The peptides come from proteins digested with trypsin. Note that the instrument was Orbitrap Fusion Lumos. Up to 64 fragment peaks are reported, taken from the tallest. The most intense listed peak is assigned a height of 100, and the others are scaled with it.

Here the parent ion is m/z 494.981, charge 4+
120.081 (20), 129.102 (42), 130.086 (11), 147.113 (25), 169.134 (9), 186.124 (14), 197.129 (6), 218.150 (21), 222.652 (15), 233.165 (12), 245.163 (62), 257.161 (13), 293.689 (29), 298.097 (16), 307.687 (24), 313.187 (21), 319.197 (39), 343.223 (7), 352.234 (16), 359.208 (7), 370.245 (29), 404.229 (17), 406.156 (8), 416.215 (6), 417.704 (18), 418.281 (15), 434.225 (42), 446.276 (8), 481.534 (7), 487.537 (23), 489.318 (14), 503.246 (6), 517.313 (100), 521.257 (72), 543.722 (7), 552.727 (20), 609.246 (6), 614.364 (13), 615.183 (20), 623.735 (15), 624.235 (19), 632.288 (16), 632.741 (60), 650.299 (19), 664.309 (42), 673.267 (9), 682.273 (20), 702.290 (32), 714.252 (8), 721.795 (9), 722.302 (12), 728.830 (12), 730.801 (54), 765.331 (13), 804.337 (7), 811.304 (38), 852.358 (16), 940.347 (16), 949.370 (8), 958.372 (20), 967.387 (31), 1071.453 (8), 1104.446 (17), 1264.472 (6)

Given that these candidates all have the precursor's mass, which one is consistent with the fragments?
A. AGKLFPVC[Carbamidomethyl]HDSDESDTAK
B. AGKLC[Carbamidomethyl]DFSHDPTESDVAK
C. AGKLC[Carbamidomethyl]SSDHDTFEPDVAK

Answer: A

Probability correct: 0.99
Ions assigned: 517.313: b5, 521.257: y5, 632.741: y11^2+, 730.801: y13^2+, 434.225: y4, 129.102: y1-18, 664.309: b12^2+, 319.197: y3, 967.387: y9, 370.245: b4, 147.113: y1, 307.687: b6^2+, 487.537: y13^3+, 218.150: y2, 120.081: b3-18^2+, 552.727: y10^2+, 682.273: y12^2+, 624.235: y11-18^2+ M+1, 650.299: y6, 1104.446: y10, 352.234: b4-18, 852.358: y8, 632.288: y6-18, 298.097: int. C[Carbamidomethyl]H, 623.735: y11-18^2+, 186.124: int. GK, 489.318: a5, 257.161: b3, 614.364: b6, 765.331: y7, 722.302: y13-18^2+ M+1, 728.830: b13^2+, 130.086: y1-17, 169.134: int. PV-28, 673.267: y12-18^2+, 721.795: y13-18^2+, 446.276: int. GKLF, 949.370: y9-18, 543.722: y10-18^2+, 804.337: y14^2+, 1264.472: y11, 197.129: int. PV, 416.215: y4-18, 503.246: y5-18, 609.246: int. PVC[Carbamidomethyl]HD